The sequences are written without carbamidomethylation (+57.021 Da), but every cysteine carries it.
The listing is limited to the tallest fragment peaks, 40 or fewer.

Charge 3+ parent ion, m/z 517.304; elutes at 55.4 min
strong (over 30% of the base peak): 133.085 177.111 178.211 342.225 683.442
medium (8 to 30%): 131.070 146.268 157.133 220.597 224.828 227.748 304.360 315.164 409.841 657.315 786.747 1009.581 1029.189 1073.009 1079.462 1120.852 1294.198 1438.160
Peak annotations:
157.133	a2
342.225	y7^2
657.315	b7
683.442	y7
Putative peptide: ALNAADTPIPALAALK, probability 0.60

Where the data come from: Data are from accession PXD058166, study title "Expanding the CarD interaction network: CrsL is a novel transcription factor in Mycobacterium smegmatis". Origin (species): Mycolicibacterium smegmatis. Experimental condition: material: cells; genotype: wild type (untagged); time: stationary phase (24 h); medium: Middlebrook 7H9 with 0.2% glycerol and 0.05% Tween 80; extract: anti-FLAG immunoprecipitation eluate. Proteins were subjected to digestion with trypsin. Instrument used: Orbitrap Fusion Lumos. Fragmentation used: HCD.